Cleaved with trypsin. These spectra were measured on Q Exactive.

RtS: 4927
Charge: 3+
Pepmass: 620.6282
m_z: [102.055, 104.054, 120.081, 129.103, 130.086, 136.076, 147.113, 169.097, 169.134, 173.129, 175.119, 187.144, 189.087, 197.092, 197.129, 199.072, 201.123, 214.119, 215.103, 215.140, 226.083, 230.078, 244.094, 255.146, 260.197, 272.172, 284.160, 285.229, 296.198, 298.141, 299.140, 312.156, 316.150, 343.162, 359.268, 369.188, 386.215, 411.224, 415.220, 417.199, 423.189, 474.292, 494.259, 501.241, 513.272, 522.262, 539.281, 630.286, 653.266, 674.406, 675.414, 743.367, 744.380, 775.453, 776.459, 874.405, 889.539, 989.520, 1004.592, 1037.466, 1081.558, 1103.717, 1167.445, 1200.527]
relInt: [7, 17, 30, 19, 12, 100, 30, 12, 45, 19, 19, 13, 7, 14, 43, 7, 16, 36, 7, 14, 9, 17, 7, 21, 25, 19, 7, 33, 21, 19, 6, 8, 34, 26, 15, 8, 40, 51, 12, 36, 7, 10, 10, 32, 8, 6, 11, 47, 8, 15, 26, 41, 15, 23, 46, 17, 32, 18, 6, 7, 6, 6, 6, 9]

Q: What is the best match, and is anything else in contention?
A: GLDNFIYYMLEDNPR
Estimated probability: 0.99
Alternatives: -

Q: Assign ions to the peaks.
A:
102.055: imm(E)
104.054: imm(M)
120.081: imm(F)
136.076: imm(Y)
175.119: y1+
255.146: y2-NH3+
272.172: y2+
343.162: internal LDN
369.188: y3-NH3+
386.215: y3+
501.241: y4+
630.286: y5+
743.367: y6+
874.405: y7+
1037.466: y8+
1200.527: y9+

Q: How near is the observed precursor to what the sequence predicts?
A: Compared with the calculated m/z (620.6259), the error amounts to +3.6 ppm.

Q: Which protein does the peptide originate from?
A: Glycogen debranching protein GlgX (glgX, A0A0B7GWI8, Treponema phagedenis), residues 302 to 316.

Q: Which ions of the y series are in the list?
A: y1, y2, y3, y4, y5, y6, y7, y8 and y9.